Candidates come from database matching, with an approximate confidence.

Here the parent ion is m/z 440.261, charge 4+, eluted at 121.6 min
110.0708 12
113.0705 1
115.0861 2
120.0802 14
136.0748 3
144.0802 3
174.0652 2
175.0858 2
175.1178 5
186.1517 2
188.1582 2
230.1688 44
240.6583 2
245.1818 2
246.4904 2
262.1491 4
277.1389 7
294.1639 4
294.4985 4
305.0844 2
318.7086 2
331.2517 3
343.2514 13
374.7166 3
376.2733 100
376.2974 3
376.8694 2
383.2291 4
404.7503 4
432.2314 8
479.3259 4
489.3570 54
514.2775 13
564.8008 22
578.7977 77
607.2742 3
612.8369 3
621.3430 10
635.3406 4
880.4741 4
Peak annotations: 376.2733 y1 +K[+229.1629], 489.3570 y2 +L, 245.1818 y2²⁺, 343.2514 b1 +[+229.1629]-L, 240.6583 b2²⁺ +H, 318.7086 b3²⁺ +R, 383.2291 b4²⁺ +E, 880.4741 b5 +D, 294.1639 b5³⁺, 514.2775 b6²⁺ +F, 578.7977 b7²⁺ +E, 635.3406 b8²⁺ +I, 374.7166 b4-NH3²⁺, 432.2314 b5-NH3²⁺, 110.0708 immonium H, 120.0802 immonium F, 230.1688 whole tag
Best candidate: [+229.1629]-LHREDFEILK[+229.1629]
Match confidence: uncertain
Other possibilities: [+229.1629]-LHREDFEIIK[+229.1629] (uncertain)
Observed mass: 1757.015 Da

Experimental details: Organisms in this study: Mus musculus and Rattus norvegicus. The digesting enzyme was trypsin. The instrument in this experiment was Q Exactive HF.